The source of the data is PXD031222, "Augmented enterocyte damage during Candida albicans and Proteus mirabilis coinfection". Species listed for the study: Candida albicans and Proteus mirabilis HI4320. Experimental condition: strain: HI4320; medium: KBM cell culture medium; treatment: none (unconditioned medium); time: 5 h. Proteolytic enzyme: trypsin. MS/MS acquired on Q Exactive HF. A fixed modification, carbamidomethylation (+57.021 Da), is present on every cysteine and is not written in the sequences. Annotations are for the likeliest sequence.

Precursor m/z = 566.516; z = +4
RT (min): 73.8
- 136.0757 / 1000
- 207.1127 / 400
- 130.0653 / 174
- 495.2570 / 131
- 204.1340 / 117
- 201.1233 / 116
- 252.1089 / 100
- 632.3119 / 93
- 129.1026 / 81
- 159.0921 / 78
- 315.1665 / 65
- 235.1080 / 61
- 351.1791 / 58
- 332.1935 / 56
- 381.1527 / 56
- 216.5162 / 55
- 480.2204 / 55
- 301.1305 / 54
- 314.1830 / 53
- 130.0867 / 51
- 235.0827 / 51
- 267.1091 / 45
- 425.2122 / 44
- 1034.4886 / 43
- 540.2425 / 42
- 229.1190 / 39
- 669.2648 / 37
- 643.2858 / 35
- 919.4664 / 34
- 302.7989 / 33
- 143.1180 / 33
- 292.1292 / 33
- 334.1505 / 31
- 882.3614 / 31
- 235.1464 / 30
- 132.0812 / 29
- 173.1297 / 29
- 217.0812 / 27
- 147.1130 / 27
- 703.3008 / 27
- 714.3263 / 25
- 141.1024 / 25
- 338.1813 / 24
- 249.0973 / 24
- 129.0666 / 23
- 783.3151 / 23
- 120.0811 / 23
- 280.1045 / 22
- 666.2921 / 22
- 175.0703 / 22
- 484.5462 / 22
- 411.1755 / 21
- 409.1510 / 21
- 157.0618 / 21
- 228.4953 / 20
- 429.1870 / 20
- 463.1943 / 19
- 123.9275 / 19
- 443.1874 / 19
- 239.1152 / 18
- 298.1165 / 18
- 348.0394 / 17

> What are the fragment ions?
147.1130: y1
204.1340: y2
332.1935: y3
495.2570: y4
632.3119: y5
919.4664: y8
1034.4886: y9
235.1080: b2
714.3263: b6
129.1026: y1-18
130.0867: y1-17
314.1830: y3-18
315.1665: y3-17
207.1127: a2
157.0618: SS-18 internal
173.1297: SL-28 internal
175.0703: SS internal
201.1233: SL internal
217.0812: TD internal
229.1190: DL internal
239.1152: HE-28 internal
249.0973: HE-18 internal
252.1089: NH internal
267.1091: HE internal
292.1292: YQ internal
301.1305: HY internal
338.1813: SLH internal
351.1791: VNH internal
381.1527: NHE internal
425.2122: SSLH internal
429.1870: HYQ internal
480.2204: VNHE internal
136.0757: immonium Y
159.0921: immonium W

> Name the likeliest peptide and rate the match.
AYVNHEWTDLDSSLHYQGK - 99%

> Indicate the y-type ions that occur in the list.
y1, y2, y3, y4, y5, y8 and y9.

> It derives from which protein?
Conjugal transfer protein (PMIP19, B1VJ58, Proteus mirabilis), residues 143 to 161.

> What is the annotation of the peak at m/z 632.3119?
Assignment for m/z 632.3119: y5, i.e. the last 5 residues (HYQGK), charge 1+.

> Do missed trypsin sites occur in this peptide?
Count: 0.